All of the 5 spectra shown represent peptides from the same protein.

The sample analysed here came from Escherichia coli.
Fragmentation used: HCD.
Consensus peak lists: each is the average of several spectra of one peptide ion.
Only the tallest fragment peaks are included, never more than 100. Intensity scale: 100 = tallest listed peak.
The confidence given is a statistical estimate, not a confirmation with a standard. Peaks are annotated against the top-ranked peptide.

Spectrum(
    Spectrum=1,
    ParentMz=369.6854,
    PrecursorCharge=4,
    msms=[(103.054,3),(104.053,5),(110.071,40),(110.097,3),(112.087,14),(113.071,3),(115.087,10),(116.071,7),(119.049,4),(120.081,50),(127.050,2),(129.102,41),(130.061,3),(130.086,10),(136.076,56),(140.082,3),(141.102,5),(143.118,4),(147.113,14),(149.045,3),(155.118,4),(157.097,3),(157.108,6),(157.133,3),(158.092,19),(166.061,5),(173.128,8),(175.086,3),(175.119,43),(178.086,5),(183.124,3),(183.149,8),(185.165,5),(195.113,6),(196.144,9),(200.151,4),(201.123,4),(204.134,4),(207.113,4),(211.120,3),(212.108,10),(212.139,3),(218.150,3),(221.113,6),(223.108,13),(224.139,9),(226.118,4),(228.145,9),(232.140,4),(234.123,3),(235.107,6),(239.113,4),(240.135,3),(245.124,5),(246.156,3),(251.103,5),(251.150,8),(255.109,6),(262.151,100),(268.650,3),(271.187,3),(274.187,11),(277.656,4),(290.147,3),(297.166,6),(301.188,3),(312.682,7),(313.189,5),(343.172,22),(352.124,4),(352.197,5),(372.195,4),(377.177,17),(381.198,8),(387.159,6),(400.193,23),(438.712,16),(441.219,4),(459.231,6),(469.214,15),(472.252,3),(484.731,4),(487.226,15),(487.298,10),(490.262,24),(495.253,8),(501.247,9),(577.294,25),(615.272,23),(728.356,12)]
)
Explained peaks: 112.087 = imm R-NH3, 157.108 = y1-H2O+, 158.092 = y1-NH3+, 175.119 = y1+, 200.151 = a2+, 211.120 = b2-NH3+, 228.145 = b2+, 245.124 = y2-NH3+, 262.151 = y2+, 343.172 = b3+, 372.195 = y6-H2O++, 377.177 = y3+, 381.198 = y6++, 387.159 = int. DRD, 400.193 = b4+, 438.712 = y7++, 459.231 = a5+, 469.214 = b5-H2O+, 472.252 = y4-H2O+, 484.731 = b9-H2O++, 487.226 = b5+, 490.262 = y4+, 495.253 = y8++
Match: RADGSLDRDLDSR
Confidence: 99%

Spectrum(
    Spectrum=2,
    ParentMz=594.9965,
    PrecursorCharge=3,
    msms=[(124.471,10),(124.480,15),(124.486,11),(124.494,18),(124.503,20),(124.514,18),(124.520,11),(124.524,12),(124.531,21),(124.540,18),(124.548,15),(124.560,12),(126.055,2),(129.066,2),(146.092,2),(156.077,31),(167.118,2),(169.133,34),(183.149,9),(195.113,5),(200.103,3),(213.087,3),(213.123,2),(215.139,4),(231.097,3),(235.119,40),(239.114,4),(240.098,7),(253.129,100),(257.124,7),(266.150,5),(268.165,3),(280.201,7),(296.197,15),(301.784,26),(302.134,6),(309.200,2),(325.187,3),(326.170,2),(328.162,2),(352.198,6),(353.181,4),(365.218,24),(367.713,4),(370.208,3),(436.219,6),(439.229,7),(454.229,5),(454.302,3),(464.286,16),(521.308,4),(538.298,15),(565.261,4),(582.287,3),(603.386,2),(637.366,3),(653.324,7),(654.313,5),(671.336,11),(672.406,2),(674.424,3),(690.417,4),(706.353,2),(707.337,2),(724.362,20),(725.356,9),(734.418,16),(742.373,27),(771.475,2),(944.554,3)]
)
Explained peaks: 156.077 = y1+, 167.118 = int. PP-CO, 195.113 = int. PP, 213.087 = int. TE-H2O, 215.139 = int. LT, 231.097 = int. TE, 235.119 = y2-H2O+, 239.114 = b2-H2O+, 240.098 = b2-NH3+, 253.129 = y2+, 257.124 = b2+, 266.150 = int. APP, 296.197 = int. PVV, 302.134 = int. TEA, 352.198 = y3+, 353.181 = b3-NH3+, 367.713 = y7++, 370.208 = b3+, 439.229 = y4+, 454.229 = b4-NH3+, 521.308 = y10++, 538.298 = y5+, 582.287 = b5-H2O+, 603.386 = int. PPLPVV, 637.366 = y6+, 653.324 = b6-H2O+, 654.313 = b6-NH3+, 671.336 = b6+, 724.362 = b7-H2O+, 725.356 = b7-H2O+ isotope, 734.418 = y7+, 742.373 = b7+, 944.554 = y9+
Match: QQLTEAAPPLPVVSVPH
Confidence: 99%

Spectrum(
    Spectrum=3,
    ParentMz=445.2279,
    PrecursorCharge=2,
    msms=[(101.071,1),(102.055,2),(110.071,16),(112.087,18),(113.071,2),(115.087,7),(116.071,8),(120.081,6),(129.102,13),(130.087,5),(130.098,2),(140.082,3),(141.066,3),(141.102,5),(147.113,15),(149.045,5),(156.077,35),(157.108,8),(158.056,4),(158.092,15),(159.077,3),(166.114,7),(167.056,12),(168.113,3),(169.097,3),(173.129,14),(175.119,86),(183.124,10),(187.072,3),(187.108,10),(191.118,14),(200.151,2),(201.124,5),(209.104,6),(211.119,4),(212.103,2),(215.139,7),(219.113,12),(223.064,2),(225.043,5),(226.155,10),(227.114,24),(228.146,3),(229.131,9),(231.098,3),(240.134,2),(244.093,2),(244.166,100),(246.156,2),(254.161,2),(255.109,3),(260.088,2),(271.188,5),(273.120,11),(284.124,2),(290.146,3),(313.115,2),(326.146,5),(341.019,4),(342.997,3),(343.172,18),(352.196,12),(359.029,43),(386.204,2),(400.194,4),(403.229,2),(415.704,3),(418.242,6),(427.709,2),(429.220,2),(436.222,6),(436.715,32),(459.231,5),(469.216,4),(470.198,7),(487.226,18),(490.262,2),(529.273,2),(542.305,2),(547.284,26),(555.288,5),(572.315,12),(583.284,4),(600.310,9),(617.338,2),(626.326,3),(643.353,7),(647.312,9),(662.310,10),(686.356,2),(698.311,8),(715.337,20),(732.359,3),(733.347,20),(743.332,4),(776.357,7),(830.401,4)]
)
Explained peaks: 112.087 = imm R-NH3, 157.108 = y1-H2O+, 158.092 = y1-NH3+, 175.119 = y1+, 200.151 = a2+, 211.119 = b2-NH3+, 228.146 = b2+, 244.093 = int. ADG, 260.088 = int. DGS, 273.120 = y2-NH3+, 290.146 = y2+, 326.146 = b3-NH3+, 343.172 = b3+, 386.204 = y3-NH3+, 400.194 = b4+, 403.229 = y3+, 436.222 = precursor-H2O++, 436.715 = precursor-NH3++, 459.231 = a5+, 469.216 = b5-H2O+, 470.198 = b5-NH3+, 487.226 = b5+, 490.262 = y4+, 529.273 = y5-H2O+, 547.284 = y5+, 572.315 = a6+, 583.284 = b6-NH3+, 600.310 = b6+, 662.310 = y6+, 698.311 = b7-NH3+, 715.337 = b7+, 733.347 = y7+
Match: RADGSLDR
Confidence: 99%

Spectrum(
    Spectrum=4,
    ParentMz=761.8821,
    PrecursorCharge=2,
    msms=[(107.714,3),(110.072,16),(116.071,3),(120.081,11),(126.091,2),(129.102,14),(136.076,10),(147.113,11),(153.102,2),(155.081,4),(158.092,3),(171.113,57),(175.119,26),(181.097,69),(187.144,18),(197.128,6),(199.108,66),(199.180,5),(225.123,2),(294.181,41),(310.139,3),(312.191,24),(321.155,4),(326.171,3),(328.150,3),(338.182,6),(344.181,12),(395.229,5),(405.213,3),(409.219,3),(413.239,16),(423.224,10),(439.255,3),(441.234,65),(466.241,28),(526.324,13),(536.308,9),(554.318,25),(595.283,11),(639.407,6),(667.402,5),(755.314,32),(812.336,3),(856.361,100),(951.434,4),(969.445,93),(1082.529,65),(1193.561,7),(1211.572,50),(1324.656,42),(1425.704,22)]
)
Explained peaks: 136.076 = imm Y, 158.092 = y1-NH3+, 171.113 = a2+, 175.119 = y1+, 181.097 = b2-H2O+, 199.108 = b2+, 294.181 = b3-H2O+, 312.191 = b3+, 321.155 = y2-NH3+, 326.171 = int. TLE-H2O, 338.182 = y2+, 344.181 = int. TLE, 409.219 = y3+, 413.239 = a4+, 423.224 = b4-H2O+, 441.234 = b4+, 466.241 = y4+, 526.324 = a5+, 536.308 = b5-H2O+, 554.318 = b5+, 595.283 = y5+, 639.407 = a6+, 667.402 = b6+, 755.314 = y6+, 856.361 = y7+, 951.434 = y8-H2O+, 969.445 = y8+, 1082.529 = y9+, 1193.561 = y10-H2O+, 1211.572 = y10+, 1324.656 = y11+, 1425.704 = y12+
Match: PTLELLTC[Carbamidomethyl]EGAYR
Confidence: 99%

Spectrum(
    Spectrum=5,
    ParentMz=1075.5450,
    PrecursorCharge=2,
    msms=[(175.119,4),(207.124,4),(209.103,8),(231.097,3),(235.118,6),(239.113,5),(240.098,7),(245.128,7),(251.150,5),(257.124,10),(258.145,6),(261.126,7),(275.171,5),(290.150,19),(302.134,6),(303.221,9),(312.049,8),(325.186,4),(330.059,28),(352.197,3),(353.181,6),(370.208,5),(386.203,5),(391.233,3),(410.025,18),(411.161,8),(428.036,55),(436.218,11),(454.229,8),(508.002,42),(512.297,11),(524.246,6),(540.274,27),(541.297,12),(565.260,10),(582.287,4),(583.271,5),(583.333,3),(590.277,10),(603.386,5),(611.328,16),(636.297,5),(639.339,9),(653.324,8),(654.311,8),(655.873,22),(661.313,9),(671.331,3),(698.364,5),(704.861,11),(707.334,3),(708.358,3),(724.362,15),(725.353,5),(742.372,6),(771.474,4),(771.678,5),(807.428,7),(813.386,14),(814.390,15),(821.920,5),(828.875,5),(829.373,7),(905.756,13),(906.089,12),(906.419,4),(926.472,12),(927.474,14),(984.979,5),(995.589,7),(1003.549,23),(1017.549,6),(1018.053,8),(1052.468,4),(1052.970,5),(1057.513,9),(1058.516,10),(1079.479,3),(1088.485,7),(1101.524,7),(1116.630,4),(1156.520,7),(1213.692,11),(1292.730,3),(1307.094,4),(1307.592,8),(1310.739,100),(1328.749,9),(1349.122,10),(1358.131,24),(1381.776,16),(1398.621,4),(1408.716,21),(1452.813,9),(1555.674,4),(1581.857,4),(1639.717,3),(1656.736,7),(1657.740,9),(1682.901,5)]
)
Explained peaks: 175.119 = y1+, 239.113 = b2-H2O+, 240.098 = b2-NH3+, 257.124 = b2+, 302.134 = int. TEA, 352.197 = b3-H2O+, 353.181 = b3-NH3+, 370.208 = b3+, 454.229 = b4-NH3+, 540.274 = y4+, 582.287 = b5-H2O+, 583.271 = b5-NH3+, 603.386 = int. PPLPVV, 639.339 = y5+, 653.324 = b6-H2O+, 654.311 = b6-NH3+, 655.873 = y12-H3PO4++, 671.331 = b6+, 704.861 = y12++, 708.358 = y6-H3PO4+, 724.362 = b7-H2O+, 725.353 = b7-NH3+, 742.372 = b7+, 807.428 = y7-H3PO4+, 1003.549 = y9-H3PO4+, 1101.524 = y9+, 1116.630 = y10-H3PO4+, 1213.692 = y11-H3PO4+, 1310.739 = y12-H3PO4+, 1381.776 = y13-H3PO4+, 1408.716 = y12+, 1452.813 = y14-H3PO4+, 1581.857 = y15-H3PO4+, 1682.901 = y16-H3PO4+
Match: QQLTEAAPPLPVVS[Phospho]VPHMR
Confidence: 99%

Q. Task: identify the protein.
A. Anthranilate synthase component 1 (trpE, P00895).

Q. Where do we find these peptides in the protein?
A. PTLELLTCEGAYR (6-18), QQLTEAAPPLPVVSVPH (217-233), QQLTEAAPPLPVVSVPHMR (217-235), RADGSLDR (335-342), RADGSLDRDLDSR (335-347).

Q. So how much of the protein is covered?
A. The peptides include 45 of the 520 residues of the protein (9%).